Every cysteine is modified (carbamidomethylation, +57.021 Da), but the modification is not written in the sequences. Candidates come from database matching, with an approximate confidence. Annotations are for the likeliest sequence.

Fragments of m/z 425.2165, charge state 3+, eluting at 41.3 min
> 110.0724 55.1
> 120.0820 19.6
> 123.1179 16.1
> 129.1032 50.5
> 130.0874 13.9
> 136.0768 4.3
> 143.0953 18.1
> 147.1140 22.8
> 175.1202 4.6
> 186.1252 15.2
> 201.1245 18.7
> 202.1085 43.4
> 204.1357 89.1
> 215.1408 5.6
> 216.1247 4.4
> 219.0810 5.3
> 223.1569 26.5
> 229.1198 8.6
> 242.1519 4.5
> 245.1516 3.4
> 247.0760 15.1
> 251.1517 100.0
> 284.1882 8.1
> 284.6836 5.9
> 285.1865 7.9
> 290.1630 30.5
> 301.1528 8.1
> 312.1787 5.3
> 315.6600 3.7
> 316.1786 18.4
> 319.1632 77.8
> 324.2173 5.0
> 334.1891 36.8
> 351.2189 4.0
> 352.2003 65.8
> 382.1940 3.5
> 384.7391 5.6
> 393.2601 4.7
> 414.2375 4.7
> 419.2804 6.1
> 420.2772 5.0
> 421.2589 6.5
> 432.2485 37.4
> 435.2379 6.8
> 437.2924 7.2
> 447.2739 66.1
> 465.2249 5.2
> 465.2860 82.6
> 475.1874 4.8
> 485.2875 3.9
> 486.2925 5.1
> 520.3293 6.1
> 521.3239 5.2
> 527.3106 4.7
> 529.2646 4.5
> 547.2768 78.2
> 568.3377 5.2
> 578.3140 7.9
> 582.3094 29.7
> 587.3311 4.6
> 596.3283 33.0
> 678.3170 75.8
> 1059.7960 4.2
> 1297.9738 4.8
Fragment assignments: y1 147.1140 | y2 204.1357 | y3 319.1632 | y4 432.2485 | y5 547.2768 | y6 678.3170 | b2 251.1517 | b3 352.2003 | b4 465.2860 | b5 596.3283 | y1-H2O 129.1032 | y1-NH3 130.0874 | y2-H2O 186.1252 | y3-H2O 301.1528 | y4-H2O 414.2375 | y5-H2O 529.2646 | b3-H2O 334.1891 | b4-H2O 447.2739 | b5-H2O 578.3140 | a2 223.1569 | a4 437.2924 | int(DI-CO) 201.1245 | int(LT) 215.1408 | int(MD-CO) 219.0810 | int(DI) 229.1198 | int(MD) 247.0760 | int(MDID) 475.1874 | imm(H) 110.0724
Sequences that fit:
1. HLTIMMDIDGK (secure)
Modifications: none
Monoisotopic mass: 1272.6206 Da
Bond coverage: 9 of 10
Neutral mass: 1272.628 Da

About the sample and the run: The sample analysed here came from Homo sapiens. The enzyme used for digestion was trypsin. Fragmentation was done with HCD.